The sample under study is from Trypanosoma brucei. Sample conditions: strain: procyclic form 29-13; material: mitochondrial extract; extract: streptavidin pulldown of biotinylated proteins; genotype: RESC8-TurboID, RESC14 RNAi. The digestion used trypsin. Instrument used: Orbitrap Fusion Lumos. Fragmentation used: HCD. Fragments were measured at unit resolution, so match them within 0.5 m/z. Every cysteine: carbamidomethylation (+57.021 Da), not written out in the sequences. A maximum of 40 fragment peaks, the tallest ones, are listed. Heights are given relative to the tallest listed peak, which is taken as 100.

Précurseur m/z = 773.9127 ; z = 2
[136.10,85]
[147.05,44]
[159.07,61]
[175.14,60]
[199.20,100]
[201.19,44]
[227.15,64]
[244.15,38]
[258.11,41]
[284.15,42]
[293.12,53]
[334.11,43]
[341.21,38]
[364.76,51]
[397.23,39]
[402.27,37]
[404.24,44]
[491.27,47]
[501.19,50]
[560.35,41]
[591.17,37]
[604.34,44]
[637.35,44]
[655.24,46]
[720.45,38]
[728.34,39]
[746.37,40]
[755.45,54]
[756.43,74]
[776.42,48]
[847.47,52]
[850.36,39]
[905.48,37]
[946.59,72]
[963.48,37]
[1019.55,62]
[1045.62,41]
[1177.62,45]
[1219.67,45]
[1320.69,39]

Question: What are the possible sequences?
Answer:
* IITSLNEGDIACIK (prob. 99%)

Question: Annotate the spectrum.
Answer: 199.20 a2, 227.15 b2, 1019.55 y9, 776.42 y7, 491.27 y4, 1219.67 y11, 147.05 y1, 604.34 y5, 1320.69 y12, 397.23 b4-H2O, 402.27 y3-H2O, 905.48 y8

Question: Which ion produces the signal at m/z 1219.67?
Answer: You are looking at y11 at m/z 1219.67, which corresponds to the last 11 residues (SLNEGDIACIK), charge 1+.